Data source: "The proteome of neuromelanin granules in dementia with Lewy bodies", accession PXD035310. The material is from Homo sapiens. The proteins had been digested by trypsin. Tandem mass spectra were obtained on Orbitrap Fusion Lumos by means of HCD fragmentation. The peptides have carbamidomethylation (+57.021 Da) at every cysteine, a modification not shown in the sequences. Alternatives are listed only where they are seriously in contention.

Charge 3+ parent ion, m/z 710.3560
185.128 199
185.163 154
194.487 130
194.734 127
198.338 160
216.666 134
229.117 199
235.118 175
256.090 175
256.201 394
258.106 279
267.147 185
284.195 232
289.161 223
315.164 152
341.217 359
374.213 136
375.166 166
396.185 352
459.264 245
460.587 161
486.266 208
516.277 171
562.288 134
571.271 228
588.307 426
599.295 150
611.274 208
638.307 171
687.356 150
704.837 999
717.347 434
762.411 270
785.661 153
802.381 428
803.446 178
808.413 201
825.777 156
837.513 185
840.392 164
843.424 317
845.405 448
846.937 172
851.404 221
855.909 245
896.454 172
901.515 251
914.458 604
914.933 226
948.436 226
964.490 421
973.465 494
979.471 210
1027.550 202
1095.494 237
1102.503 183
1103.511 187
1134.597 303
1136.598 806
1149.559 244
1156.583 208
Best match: TPM(ox)GIVLDALEQQEEGINR (99%)
Mods: oxidation on M3
Error: -0.4 ppm
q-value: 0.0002
Protein: PRA1 family protein 3 (ARL6IP5, O75915)
Protein positions: 160-178
Order taken from the database: T1-D8, G16-I17, N18-R19
Fragment assignments:
y2: 289.161
y4: 459.264
y5: 588.307
y10-H2O²⁺: 599.295
y6: 717.347
b8: 843.424
y7: 845.405
b9-H2O: 896.454
b9: 914.458
y8: 973.465
b10: 1027.550
y9: 1102.503
y9 M+1: 1103.511
b11: 1156.583